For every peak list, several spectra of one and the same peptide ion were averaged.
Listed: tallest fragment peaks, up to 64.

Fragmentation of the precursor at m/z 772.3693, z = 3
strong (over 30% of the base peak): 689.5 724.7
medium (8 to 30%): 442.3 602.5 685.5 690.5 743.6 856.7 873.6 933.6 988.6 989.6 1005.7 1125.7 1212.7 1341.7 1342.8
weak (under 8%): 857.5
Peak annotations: y13-H2O^3+ or y13-NH3^3+ = 442.3; y6 = 602.5; y7 = 689.5; y7 13C = 690.5; y22^3+ = 724.7; y23^3+ = 743.6; y17^2+ = 856.7; y9 = 873.6; y10 = 988.6; y10 13C = 989.6; b22-H2O^2+ = 1005.7; y11 = 1125.7; y12 = 1212.7; y13 = 1341.7; y13 13C = 1342.8
Assignment: SGPGSM[Oxidation]AVTAVESHDAISAGDALR, 90%
PTMs: oxidation on M6; Elemental formula: C94H155N29O37S; Explained intensity: 91%; Bonds covered: 10 of 23; Stretches of unproven order: P3-A7, V8-V11, A16-I17, A19-R24

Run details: The origin of the sample is Zea mays. How were the ions fragmented? By HCD. Fragment masses are of low resolution, good to about 0.5 m/z.